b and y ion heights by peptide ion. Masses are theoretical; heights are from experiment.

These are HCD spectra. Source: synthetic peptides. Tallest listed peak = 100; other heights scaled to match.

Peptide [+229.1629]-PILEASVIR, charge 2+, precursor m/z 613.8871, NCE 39
175.119, 100 y1
288.203, 9 y2
327.223, 3 b1
387.271, 4 y3
440.307, 31 b2
474.303, 5 y4
545.341, 38 y5
553.391, 23 b3
674.383, 12 y6
682.434, 29 b4
753.471, 18 b5
787.467, 16 y7
840.503, 31 b6
900.551, 7 y8
939.571, 8 b7

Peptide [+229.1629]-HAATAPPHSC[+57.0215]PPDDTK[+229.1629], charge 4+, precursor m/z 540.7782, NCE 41
184.118, 20 b1(2+)
219.637, 42 b2(2+)
255.155, 39 b3(2+)
305.679, 27 b4(2+)
341.198, 57 b5(2+)
367.229, 82 b1
376.276, 100 y1
389.724, 14 b6(2+)
402.719, 17 y5(2+)
438.266, 63 b2
451.245, 20 y6(2+)
477.323, 92 y2
506.780, 20 b8(2+)
509.303, 44 b3
550.296, 18 b9(2+)
592.350, 69 y3
610.351, 23 b4
630.311, 12 b10(2+)
681.388, 51 b5
707.377, 38 y4
740.359, 12 y11(2+)
804.430, 38 y5
901.483, 28 y6

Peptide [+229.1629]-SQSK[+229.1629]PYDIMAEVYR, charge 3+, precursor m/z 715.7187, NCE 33
175.119, 33 y1
317.202, 8 b1
437.251, 17 y3
445.279, 38 b4(2+)
575.337, 8 b6(2+)
632.851, 100 b7(2+)
637.330, 4 y5
689.393, 25 b8(2+)
754.913, 17 b9(2+)
768.371, 8 y6
790.431, 17 b10(2+)
850.948, 8 y12(2+)
854.953, 50 b11(2+)
881.455, 38 y7
904.487, 12 b12(2+)
914.977, 8 y13(2+)
986.018, 12 b13(2+)
1256.598, 29 y10

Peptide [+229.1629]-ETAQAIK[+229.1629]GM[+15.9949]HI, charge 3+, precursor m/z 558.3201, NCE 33
132.102, 2 y1
269.161, 72 y2
359.213, 7 b1
415.741, 9 y5(2+)
416.196, 3 y3
460.260, 6 b2
472.283, 9 y6(2+)
473.218, 17 y4
507.802, 6 y7(2+)
571.831, 2 y8(2+)
600.871, 80 b7(2+)
629.382, 61 b8(2+)
659.356, 24 b4
702.900, 100 b9(2+)
730.393, 30 b5
771.429, 10 b10(2+)
830.476, 8 y5
843.477, 7 b6
943.560, 2 y6
1014.597, 2 y7

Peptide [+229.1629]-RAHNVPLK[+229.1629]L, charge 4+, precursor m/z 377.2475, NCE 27
132.102, 11 y1
236.808, 3 b4(3+)
269.831, 4 b5(3+)
297.687, 3 b3(2+)
350.252, 2 y4(2+)
354.709, 28 b4(2+)
404.243, 100 b5(2+)
452.769, 4 b6(2+)
458.963, 86 b8(3+)
489.360, 34 y2
509.311, 7 b7(2+)
602.444, 3 y3
699.497, 2 y4

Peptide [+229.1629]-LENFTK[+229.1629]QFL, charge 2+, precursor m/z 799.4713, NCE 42
132.102, 5 y1
279.170, 4 y2
343.254, 100 b1
407.229, 2 y3
472.297, 84 b2
586.340, 71 b3
596.361, 29 b6(2+)
660.390, 21 b7(2+)
733.408, 37 b4
733.924, 5 b8(2+)
764.487, 24 y4
834.456, 28 b5
865.534, 19 y5
1012.603, 9 y6
1126.646, 11 y7
1255.688, 10 y8

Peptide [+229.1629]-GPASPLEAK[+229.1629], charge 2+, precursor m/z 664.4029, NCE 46
287.192, 100 b1
376.276, 54 y1
384.244, 19 b2
447.313, 54 y2
455.282, 58 b3
542.314, 62 b4
576.355, 26 y3
639.366, 5 b5
689.440, 7 y4
752.450, 12 b6
786.492, 37 y5
873.524, 8 y6
881.493, 14 b7
1041.614, 3 y8

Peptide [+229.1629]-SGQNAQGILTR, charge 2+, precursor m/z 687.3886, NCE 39
175.119, 100 y1
276.167, 18 y2
317.202, 36 b1
374.224, 21 b2
389.251, 18 y3
502.282, 27 b3
559.356, 18 y5
616.325, 48 b4
758.452, 15 y7
815.421, 33 b6
872.442, 88 b7
985.526, 36 b8
1000.553, 6 y9
1057.575, 21 y10
1098.610, 12 b9
1199.658, 18 b10